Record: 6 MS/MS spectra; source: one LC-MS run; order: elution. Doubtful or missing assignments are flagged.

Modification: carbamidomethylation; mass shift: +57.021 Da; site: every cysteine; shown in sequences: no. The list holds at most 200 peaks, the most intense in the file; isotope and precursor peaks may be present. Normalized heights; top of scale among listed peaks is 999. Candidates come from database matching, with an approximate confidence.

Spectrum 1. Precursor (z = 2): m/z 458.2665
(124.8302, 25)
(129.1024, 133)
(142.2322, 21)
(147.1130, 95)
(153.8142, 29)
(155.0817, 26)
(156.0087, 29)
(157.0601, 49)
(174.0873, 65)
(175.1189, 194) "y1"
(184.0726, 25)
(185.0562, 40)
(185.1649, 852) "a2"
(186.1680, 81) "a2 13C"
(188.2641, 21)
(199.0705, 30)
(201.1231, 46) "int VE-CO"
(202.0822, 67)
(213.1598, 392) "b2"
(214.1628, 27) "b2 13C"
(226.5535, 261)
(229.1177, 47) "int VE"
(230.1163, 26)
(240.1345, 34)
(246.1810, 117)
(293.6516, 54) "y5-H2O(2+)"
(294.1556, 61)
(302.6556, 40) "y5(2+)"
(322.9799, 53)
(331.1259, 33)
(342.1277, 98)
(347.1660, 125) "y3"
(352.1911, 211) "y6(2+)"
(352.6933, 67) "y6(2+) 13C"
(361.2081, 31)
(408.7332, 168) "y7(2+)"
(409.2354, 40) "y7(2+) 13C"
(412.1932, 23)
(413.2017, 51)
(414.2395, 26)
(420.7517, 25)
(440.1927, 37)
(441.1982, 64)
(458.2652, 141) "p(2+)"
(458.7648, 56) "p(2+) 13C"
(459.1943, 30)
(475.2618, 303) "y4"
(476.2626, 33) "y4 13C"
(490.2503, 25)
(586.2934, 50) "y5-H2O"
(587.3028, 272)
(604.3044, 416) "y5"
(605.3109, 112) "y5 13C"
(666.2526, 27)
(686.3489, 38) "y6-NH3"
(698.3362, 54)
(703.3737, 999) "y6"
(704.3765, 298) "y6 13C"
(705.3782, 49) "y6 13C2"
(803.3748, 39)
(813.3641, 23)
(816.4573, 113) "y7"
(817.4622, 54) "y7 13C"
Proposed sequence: VIVEKGDR
Chance of being right: 95%
Probable co-eluting peptide: NSEPEDVK [z=2] - y1 at 147.1130 | b2 at 202.0822 | y2 at 246.1810 | b3 at 331.1259 | y3 at 361.2081 | y4 at 490.2503 | y5 at 587.3028 | y7 at 803.3748

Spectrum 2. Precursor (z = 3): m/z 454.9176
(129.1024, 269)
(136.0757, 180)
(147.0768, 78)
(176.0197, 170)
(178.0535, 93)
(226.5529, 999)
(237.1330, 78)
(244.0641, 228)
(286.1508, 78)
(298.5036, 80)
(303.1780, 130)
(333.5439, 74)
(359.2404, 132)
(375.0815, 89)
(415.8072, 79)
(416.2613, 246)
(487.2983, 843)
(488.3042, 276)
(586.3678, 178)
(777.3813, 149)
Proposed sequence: unknown

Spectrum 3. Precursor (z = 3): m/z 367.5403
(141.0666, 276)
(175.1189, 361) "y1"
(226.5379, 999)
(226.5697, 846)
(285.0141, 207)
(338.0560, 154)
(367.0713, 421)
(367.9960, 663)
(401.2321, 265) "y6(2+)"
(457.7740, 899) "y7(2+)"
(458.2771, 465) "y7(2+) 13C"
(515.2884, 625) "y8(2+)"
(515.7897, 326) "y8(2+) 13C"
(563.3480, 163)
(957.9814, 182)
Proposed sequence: ADIREELVR
Chance of being right: 95%

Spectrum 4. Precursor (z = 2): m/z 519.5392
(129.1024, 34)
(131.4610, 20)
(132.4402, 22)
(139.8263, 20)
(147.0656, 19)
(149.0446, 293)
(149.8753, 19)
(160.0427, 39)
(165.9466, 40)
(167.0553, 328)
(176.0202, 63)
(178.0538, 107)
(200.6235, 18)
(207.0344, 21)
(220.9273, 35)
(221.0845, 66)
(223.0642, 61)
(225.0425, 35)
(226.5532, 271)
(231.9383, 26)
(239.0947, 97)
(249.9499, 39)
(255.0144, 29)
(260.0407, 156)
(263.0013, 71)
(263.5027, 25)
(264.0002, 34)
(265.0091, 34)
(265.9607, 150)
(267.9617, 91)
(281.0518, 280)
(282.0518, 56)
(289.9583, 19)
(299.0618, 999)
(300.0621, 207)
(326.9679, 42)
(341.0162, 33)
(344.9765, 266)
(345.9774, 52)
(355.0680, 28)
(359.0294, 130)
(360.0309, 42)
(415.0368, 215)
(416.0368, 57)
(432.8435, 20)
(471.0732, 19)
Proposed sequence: no confident match

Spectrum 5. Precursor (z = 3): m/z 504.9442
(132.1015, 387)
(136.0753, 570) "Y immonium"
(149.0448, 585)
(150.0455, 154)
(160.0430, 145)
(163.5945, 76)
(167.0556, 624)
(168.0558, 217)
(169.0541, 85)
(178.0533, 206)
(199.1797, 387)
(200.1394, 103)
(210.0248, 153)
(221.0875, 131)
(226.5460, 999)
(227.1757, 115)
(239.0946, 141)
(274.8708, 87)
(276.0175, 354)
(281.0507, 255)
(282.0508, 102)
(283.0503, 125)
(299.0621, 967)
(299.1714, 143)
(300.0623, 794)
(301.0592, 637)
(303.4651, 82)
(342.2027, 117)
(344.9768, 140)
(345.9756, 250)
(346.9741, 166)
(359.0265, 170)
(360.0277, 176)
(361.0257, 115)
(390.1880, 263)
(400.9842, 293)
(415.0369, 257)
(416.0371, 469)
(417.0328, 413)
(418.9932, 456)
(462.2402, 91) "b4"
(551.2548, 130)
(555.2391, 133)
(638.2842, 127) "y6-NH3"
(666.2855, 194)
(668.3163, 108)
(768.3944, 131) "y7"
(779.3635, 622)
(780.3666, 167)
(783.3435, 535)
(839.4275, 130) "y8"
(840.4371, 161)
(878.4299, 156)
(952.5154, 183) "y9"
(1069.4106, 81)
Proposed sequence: YGIQVLALQEGHGK
Chance of being right: 75%

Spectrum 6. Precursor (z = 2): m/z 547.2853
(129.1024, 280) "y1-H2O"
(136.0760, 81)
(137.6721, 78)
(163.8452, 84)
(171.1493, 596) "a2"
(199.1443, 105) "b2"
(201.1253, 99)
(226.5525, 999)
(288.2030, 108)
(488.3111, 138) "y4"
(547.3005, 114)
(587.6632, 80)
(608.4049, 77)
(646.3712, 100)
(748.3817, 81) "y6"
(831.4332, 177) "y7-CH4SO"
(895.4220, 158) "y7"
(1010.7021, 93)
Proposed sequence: VVM[Oxidation]MEILDK
Chance of being right: 75%
Competing matches: VVMM[Oxidation]EILDK, probability 10%
The doubt is over which residue is modified.

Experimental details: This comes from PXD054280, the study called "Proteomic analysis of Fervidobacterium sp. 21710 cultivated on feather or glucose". The study asks which enzymes the thermophilic anaerobic bacterium Fervidobacterium sp. 21710 uses to degrade chicken feather keratin. Cells were grown with feather or glucose as sole carbon source, and both the cellular proteome and the exoproteome were analysed by label-free shotgun proteomics and compared between feather and glucose cultures. Experimental condition: organism: Fervidobacterium sp; strain: DSM 21710; genome: CP126500. Peptides were generated by digestion with trypsin. The experiment used Orbitrap Exploris 480 as its mass spectrometer.